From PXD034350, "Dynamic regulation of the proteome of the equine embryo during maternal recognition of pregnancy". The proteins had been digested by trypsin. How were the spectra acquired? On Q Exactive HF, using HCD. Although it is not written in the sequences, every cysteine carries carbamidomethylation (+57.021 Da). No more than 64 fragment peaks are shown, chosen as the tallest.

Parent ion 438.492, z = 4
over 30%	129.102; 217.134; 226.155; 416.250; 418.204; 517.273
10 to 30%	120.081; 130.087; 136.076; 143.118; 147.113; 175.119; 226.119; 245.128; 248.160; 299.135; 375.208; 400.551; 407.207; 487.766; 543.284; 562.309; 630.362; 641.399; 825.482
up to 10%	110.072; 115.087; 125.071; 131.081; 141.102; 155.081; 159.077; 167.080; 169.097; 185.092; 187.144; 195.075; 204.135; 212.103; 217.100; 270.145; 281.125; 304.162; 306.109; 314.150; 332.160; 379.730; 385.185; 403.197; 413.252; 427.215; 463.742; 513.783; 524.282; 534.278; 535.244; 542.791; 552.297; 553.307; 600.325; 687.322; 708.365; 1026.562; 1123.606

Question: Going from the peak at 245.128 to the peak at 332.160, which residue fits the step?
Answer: A residue mass of 87.032, that of serine (S), matches the observed gap of 87.032.

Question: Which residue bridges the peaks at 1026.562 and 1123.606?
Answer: The gap comes to 97.044. The residue that fits is proline (P), residue mass 97.053.

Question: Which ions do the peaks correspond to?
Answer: 147.113 is y(1), 248.160 is y(2), 416.250 is y(4), 641.399 is y(6), 825.482 is y(8), 1026.562 is y(11), 513.783 is y(11)^2+, 1123.606 is y(12), 562.309 is y(12)^2+, 375.208 is y(12)^3+, 245.128 is b(2), 332.160 is b(3), 403.197 is b(4), 463.742 is b(10)^2+, 129.102 is y(1)-H2O, 130.087 is y(1)-NH3, 553.307 is y(12)-H2O^2+, 314.150 is b(3)-H2O, 385.185 is b(4)-H2O, 708.365 is b(7)-NH3, 217.134 is a(2), 304.162 is a(3), 212.103 is internal-PGG, 270.145 is internal-PAT, 299.135 is internal-PGGS, 524.282 is internal-PKPGGS, 120.081 is Imm-F

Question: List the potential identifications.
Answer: PFSAPKPGGSPSPKPATK (prob. 99%)

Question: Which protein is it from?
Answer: Adenylyl cyclase-associated protein (A0A9L0R5P4), residues 316 to 333 (not unique: other genes encoding it, 2).

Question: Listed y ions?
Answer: y1, y2, y4, y6, y8, y11 and y12.